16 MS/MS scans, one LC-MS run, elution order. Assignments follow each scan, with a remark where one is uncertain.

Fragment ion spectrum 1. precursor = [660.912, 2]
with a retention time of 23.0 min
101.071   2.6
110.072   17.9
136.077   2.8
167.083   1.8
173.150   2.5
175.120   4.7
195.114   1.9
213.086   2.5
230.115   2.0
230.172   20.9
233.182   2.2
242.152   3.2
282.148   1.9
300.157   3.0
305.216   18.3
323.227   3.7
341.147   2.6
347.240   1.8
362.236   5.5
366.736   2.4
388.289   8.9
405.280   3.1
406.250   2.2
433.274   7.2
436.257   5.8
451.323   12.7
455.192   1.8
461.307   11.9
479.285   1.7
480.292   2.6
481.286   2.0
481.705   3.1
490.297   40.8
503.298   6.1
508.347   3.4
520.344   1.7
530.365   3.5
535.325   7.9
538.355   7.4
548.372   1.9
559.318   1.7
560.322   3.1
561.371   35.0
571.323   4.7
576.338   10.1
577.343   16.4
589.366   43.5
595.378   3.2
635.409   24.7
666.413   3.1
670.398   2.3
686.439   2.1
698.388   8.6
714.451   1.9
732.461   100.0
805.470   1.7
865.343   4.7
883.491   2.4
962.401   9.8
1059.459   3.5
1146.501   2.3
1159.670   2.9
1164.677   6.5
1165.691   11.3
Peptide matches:
- [+304.2071]-GAGVPPSK[+304.2071] (strong)
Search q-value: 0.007
Fragment annotation: 195.114 [internal-PP], 282.148 [internal-PPS], 305.216 [cleaved tag], 362.236 [b1], 366.736 [y4^2], 405.280 [a2], 433.274 [b2], 451.323 [y1], 480.292 [y7^2], 490.297 [b3], 520.344 [y2-18], 538.355 [y2], 561.371 [a4], 589.366 [b4], 635.409 [y3], 714.451 [y4-18], 732.461 [y4]

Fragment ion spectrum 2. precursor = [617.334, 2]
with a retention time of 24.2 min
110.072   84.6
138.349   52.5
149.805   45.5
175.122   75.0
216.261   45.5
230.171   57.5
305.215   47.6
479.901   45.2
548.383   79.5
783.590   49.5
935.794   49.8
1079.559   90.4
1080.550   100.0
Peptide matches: unidentified

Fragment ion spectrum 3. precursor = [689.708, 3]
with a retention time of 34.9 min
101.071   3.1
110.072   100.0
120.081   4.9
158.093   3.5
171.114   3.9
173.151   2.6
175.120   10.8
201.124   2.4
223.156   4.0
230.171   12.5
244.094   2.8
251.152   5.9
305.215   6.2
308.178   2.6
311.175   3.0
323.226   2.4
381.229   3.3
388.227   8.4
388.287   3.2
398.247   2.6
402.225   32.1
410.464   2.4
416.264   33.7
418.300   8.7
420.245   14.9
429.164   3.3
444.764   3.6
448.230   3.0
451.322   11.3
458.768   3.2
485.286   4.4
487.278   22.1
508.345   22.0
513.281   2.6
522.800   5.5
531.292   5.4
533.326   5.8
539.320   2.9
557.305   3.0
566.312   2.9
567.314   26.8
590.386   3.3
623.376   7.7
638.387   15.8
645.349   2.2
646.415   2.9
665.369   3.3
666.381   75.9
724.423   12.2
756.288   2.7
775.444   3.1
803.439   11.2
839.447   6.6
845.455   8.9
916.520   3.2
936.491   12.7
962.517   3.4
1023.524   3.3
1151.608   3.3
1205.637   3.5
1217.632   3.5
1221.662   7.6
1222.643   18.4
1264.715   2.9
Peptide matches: no confident match

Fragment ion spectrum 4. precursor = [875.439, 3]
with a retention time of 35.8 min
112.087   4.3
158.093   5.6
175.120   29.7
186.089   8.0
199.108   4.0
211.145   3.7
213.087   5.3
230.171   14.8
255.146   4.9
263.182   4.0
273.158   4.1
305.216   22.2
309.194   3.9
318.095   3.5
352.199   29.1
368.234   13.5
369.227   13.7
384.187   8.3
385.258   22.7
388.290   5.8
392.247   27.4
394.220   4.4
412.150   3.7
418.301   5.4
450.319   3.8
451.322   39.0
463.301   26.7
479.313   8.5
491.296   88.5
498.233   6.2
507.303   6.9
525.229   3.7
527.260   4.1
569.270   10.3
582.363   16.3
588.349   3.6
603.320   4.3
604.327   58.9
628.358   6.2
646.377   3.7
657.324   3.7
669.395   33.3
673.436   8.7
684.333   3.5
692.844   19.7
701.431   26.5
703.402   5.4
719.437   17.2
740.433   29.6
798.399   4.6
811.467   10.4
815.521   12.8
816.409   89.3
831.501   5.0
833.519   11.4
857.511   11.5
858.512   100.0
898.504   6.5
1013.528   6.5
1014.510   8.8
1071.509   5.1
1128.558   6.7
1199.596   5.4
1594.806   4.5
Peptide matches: no confident match

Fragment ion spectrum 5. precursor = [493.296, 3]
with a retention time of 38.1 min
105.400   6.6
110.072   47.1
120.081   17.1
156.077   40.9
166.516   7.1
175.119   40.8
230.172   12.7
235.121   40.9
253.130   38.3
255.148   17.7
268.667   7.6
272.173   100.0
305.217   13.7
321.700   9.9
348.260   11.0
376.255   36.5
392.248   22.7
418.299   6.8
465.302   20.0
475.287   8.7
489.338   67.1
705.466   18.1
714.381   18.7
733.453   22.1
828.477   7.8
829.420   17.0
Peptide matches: unknown

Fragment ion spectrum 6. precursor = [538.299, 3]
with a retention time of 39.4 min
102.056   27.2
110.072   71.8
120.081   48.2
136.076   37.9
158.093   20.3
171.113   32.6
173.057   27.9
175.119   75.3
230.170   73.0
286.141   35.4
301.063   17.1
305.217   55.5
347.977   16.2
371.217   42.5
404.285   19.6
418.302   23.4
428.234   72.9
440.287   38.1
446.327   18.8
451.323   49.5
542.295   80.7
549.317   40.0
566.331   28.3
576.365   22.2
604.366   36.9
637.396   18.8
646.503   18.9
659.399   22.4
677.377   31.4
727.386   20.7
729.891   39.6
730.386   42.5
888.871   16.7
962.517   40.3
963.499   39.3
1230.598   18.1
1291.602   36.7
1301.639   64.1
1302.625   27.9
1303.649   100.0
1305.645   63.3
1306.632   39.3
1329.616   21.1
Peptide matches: unidentified

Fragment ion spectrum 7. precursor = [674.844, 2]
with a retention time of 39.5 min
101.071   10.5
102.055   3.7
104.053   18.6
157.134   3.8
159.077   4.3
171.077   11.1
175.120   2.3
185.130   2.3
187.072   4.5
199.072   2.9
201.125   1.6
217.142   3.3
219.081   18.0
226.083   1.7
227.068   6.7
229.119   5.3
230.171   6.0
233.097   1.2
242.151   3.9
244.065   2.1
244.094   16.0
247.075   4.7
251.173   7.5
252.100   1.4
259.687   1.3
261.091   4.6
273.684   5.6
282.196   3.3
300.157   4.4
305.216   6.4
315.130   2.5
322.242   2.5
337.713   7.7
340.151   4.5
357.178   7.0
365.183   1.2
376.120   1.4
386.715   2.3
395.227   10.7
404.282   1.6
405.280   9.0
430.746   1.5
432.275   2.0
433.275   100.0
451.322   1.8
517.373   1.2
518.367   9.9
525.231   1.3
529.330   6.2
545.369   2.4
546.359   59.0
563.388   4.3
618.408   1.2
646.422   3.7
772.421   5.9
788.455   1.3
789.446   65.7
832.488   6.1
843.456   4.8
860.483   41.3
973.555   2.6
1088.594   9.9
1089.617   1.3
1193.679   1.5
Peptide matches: unidentified

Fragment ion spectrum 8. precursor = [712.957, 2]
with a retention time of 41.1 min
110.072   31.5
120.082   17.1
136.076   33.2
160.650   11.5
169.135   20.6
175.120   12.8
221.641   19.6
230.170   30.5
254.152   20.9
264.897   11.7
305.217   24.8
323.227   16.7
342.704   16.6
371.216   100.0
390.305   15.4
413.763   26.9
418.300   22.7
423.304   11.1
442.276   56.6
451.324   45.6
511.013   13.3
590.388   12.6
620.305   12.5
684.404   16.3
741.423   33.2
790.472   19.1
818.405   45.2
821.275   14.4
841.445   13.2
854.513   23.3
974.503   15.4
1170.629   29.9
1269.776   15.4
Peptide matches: unassigned

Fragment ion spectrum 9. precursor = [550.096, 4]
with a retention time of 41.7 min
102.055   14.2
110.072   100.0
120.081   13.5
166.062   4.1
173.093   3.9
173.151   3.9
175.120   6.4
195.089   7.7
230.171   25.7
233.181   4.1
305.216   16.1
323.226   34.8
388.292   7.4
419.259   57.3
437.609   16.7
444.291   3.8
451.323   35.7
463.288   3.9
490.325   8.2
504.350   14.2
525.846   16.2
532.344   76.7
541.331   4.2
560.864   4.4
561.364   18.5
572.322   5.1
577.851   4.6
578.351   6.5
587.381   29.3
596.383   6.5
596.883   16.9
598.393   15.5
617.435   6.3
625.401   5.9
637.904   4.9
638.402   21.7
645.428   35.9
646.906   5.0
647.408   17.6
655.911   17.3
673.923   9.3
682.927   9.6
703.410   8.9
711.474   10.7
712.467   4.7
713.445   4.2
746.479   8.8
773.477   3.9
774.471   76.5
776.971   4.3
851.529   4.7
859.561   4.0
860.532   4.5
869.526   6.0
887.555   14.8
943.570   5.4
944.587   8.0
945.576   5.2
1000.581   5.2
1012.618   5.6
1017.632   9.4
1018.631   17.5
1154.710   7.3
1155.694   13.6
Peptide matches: no reliable match

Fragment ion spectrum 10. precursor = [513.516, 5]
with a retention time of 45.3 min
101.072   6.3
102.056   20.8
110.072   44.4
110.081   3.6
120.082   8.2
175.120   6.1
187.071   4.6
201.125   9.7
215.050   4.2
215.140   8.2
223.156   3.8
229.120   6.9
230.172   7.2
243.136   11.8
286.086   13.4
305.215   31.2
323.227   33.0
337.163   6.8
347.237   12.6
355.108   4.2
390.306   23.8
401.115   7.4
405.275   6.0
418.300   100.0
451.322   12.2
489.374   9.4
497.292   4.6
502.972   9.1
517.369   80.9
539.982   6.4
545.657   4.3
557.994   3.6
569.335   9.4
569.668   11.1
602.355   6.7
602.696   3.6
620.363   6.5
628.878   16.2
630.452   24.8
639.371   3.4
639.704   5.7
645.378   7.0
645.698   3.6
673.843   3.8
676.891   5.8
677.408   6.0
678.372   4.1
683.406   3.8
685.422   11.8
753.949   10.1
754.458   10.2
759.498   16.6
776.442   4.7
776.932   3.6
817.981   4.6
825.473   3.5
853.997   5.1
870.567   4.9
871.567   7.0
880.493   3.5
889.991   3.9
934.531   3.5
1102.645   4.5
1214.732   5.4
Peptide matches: no reliable match

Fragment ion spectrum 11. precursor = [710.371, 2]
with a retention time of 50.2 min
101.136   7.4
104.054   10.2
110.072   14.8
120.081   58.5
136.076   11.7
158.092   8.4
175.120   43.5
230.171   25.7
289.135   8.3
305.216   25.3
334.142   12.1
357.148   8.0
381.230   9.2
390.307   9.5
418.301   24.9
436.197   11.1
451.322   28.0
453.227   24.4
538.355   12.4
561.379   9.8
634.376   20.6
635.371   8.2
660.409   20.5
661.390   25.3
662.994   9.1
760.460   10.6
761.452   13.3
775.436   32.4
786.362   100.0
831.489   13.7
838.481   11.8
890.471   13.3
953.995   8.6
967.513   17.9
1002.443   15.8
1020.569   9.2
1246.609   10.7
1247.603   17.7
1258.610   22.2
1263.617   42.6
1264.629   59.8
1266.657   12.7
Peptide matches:
- [+304.2071]-ITDFGEFMR (weak)
Fragment annotation: 104.054 [immonium M], 120.081 [immonium F], 158.092 [y1-17], 175.120 [y1], 289.135 [y2-17], 305.216 [cleaved tag], 334.142 [internal-FGE], 390.307 [a1], 418.301 [b1], 453.227 [y3], 634.376 [b3], 786.362 [y6], 967.513 [b6], 1002.443 [y8]

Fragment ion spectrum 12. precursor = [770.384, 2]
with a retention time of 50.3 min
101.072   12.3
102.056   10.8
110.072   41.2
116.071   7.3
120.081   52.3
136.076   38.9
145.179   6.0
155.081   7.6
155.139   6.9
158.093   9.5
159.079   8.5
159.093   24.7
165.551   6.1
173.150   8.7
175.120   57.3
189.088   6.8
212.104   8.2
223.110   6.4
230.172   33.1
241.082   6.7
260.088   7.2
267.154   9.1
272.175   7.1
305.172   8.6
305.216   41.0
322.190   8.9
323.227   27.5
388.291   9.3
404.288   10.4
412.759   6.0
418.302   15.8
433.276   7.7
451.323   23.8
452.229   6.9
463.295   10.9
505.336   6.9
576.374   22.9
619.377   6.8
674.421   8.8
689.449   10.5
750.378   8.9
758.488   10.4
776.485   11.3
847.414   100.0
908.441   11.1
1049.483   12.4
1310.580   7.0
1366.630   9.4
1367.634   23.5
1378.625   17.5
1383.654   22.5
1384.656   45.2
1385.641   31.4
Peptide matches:
- [+304.2071]-WSDGASYFFR (strong)
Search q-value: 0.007
Fragment annotation: 120.081 [immonium F], 136.076 [immonium Y], 158.093 [y1-17], 159.093 [immonium W], 175.120 [y1], 260.088 [internal-SDG], 305.216 [cleaved tag], 322.190 [y2], 452.229 [y3-17], 750.378 [b4], 847.414 [y7], 908.441 [b6], 1049.483 [y9]

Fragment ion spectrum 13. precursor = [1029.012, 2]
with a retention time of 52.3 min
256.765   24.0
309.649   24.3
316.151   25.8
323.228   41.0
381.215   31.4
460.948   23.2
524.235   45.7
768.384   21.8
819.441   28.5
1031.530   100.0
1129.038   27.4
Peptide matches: no peptide assigned

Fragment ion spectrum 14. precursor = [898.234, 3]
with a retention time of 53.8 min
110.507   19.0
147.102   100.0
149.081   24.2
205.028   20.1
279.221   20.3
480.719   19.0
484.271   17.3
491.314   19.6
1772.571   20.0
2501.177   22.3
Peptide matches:
- [+304.2071]-SVLNNLK[+304.2071]GDK[+304.2071]FIK[+304.2071] (weak)
Fragment annotation: 491.314 [b2]

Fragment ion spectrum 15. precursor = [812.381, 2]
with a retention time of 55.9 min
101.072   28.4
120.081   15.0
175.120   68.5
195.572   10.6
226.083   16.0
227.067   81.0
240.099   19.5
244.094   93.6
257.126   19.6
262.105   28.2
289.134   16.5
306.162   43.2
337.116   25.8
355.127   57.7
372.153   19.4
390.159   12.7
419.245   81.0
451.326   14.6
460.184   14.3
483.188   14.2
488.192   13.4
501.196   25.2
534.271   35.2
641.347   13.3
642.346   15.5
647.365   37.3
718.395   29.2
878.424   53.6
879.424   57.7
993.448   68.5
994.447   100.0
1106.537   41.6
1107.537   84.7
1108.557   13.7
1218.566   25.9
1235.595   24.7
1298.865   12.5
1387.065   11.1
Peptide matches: no confident match

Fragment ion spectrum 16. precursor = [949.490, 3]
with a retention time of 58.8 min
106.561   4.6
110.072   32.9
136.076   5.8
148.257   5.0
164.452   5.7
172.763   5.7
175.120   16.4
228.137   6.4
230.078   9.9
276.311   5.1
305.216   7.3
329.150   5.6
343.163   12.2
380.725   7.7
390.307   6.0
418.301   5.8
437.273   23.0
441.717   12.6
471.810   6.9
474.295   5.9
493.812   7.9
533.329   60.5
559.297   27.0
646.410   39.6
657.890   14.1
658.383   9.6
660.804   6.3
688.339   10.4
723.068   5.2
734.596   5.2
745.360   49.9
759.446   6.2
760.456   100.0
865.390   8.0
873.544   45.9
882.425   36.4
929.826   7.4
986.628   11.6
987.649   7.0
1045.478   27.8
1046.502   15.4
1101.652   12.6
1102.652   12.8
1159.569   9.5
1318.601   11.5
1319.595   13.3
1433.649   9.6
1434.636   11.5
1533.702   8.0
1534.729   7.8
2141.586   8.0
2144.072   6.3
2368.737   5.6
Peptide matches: unassigned
Some peaks fit a peptide that may have been co-isolated: [+304.2071]-LDINLLDNVVNC[+57.0215]LYHGEGAQQR, charge 3, m/z 949.16; its peaks: 175.120 [y1], 533.329 [b2], 559.297 [y5], 646.410 [b3], 688.339 [y6], 745.360 [y7], 760.456 [b4], 1045.478 [y9], 1101.652 [b7], 1318.601 [y11]

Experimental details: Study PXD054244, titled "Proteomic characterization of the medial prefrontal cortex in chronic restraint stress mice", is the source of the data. The origin of the sample is Mus musculus. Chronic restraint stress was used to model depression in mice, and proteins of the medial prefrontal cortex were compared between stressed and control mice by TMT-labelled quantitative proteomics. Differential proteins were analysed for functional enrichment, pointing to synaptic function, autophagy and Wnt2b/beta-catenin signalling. Conditions of this sample: material: medial prefrontal cortex. Peptides were produced with trypsin as the protease. Note that the instrument was Orbitrap Fusion Lumos.